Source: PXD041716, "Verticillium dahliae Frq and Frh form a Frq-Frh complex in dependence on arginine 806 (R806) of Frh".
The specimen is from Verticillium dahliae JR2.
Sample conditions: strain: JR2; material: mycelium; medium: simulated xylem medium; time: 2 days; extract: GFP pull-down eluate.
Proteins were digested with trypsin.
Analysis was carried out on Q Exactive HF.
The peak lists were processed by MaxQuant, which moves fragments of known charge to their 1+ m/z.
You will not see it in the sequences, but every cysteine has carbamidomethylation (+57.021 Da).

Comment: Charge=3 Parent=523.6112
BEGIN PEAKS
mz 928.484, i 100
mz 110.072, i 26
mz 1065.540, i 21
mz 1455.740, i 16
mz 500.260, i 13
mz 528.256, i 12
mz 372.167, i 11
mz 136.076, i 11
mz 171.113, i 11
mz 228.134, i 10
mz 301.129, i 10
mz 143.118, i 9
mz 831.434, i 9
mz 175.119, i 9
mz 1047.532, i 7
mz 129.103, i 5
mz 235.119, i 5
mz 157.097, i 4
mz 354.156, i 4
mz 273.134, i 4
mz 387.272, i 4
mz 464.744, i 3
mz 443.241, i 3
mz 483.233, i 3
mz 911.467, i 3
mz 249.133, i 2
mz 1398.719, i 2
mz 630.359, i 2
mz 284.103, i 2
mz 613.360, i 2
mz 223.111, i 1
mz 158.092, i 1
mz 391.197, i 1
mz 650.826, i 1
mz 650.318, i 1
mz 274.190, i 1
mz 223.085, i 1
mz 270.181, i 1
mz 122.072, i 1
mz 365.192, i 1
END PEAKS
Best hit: IGVAYHPSNNELVR - high
Modifications: none; Chemical formula: C69H109N21O21; Mass error: +0.7 ppm; Share of listed intensity explained: 87%; Cleavages seen: 10 of 13; Neutral mass: 1567.812 Da; Peptide ends: one end was not made by the enzyme
Fragment annotation:
* 110.072 = imm. H
* 129.103 = int GV-CO
* 136.076 = imm. Y
* 143.118 = a_2
* 157.097 = int GV
* 158.092 = y_1-NH3
* 171.113 = b_2
* 175.119 = y_1
* 228.134 = int GVA
* 235.119 = int HP
* 270.181 = b_3
* 273.134 = int YH-CO
* 274.190 = y_2
* 301.129 = int YH
* 372.167 = int AYH
* 387.272 = y_3
* 391.197 = int GVAY
* 464.744 = y_8^2+
* 630.359 = y_5
* 650.318 = y_11^2+
* 650.826 = y_11^2+ M+1
* 831.434 = y_7
* 911.467 = y_8-NH3
* 928.484 = y_8
* 1047.532 = y_9-H2O
* 1065.540 = y_9
* 1398.719 = y_12
* 1455.740 = y_13